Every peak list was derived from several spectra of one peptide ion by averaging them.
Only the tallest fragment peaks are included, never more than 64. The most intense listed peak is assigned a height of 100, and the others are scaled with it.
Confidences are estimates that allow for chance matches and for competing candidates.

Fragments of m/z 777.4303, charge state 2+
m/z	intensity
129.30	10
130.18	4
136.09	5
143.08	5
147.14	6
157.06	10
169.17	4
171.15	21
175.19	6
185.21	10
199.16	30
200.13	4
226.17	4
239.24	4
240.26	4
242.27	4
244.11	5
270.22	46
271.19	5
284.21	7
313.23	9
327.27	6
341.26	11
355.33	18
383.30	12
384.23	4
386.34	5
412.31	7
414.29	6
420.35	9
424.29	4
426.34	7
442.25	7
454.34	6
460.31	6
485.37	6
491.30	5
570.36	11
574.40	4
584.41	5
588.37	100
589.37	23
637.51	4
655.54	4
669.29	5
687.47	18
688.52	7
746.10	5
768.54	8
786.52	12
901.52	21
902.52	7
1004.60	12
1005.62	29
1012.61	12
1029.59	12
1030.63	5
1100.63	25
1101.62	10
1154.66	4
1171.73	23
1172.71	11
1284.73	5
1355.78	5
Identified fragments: y1 (147.14), y4 (420.35), y5 (491.30), y6 (588.37), y7 (687.47), y8 (786.52), y9 (901.52), y10 (1029.59), y11 (1100.63), y12 (1171.73), y13 (1284.73), y14 (1355.78), b2 (199.16), b3 (270.22), b4 (383.30), b5 (454.34), y6-H2O (570.36), y10-NH3 (1012.61), y12-NH3 (1154.66), a2 (171.15), a3 (242.27), a4 (355.33), a5 (426.34), b4 M+1 (384.23), y6 M+1 (589.37), y7 M+1 (688.52), y9 M+1 (902.52), y10 M+1 (1030.63), y11 M+1 (1101.62), y12 M+1 (1172.71)
Top hit: VVAIAAQDVVPAGSEK
Match confidence: 0.99
Matched intensity: 68%; Bonds covered: 12 of 15

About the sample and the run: The sample comes from Zea mays. Fragmentation | HCD. Fragments were measured at unit resolution, so match them within 0.5 m/z.